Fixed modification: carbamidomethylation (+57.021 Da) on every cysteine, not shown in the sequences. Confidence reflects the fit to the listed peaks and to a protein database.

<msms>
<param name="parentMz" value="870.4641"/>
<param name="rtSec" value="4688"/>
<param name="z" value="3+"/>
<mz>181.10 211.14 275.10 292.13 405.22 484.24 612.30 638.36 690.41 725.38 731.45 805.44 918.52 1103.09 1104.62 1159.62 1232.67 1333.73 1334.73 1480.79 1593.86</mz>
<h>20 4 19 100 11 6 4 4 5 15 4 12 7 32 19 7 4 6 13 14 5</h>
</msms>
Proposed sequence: YQIPLSADQLFTQSVLDK[GG]SLTK (0.90)
Modifications: a diglycine remnant of ubiquitin on K18 | Formula: C117H189N29O38 | Monoisotopic mass: 2608.3748 Da | Precursor error: -1.7 ppm | Explained intensity: 82% | Species: Mus musculus | Measured neutral mass: 2608.370 Da | Residues the ladder does not order: Y1-Q2, P4-Q9, S14-V15, K18-K22
What each peak is: {"211.14": "int(IP)", "275.10": "b2-NH3", "292.13": "b2", "405.22": "b3", "484.24": "int(PLSAD)", "612.30": "int(PLSADQ)", "690.41": "y5", "805.44": "y6", "918.52": "y7", "1103.09": "y19 2+", "1104.62": "y9", "1159.62": "y20 2+", "1232.67": "y10", "1333.73": "y11", "1480.79": "y12", "1593.86": "y13"}

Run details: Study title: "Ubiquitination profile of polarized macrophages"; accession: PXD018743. Sample organism: Mus musculus. The sample: material: macrophages; treatment: interleukin-4; extract: K-ε-GG ubiquitin remnant peptide enrichment. Enzyme used for proteolysis: trypsin. The peptide ions were fragmented by HCD; the mass spectrometer was Q Exactive.